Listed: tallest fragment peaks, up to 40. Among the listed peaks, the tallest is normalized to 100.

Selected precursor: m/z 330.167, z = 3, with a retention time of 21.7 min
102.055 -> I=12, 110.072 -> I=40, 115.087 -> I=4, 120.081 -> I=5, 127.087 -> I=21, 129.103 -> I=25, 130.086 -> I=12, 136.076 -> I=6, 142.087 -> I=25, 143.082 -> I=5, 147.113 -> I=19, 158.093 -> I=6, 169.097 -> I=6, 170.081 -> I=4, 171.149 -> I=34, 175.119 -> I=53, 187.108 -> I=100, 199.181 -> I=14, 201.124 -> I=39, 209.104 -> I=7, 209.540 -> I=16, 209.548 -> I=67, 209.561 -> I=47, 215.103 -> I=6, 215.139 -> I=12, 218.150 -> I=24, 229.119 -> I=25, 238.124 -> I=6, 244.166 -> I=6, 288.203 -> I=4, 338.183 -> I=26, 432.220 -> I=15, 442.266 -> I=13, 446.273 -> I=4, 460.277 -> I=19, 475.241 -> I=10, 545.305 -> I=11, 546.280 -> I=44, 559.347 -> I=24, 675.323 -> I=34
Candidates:
1) DVVEAHYR 99%
PTMs: none; Molecular formula: C43H65N13O14; Monoisotopic mass: 987.4774 Da; Explained intensity: 40%; Cleavages seen: 6 of 7; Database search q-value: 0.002; Precursor neutral mass: 987.479 Da; Residues the ladder does not order: D1-V2
Fragment ions:
  102.055 E immonium
  110.072 H immonium
  136.076 Y immonium
  158.093 y1-NH3
  175.119 y1
  187.108 a2
  215.103 b2
  238.124 y3 2+
  338.183 y2
  475.241 y3
  546.280 y4
  675.323 y5

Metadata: Sample organism: Macrostomum lignano. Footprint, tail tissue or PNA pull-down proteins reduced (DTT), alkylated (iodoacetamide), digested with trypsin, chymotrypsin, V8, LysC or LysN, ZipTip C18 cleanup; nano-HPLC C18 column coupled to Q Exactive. Conditions of this sample: strain: DV1; material: tail tissue; extract: deglycosylated. Protein digestion was performed with trypsin. Fragmentation: HCD; instrument: Q Exactive.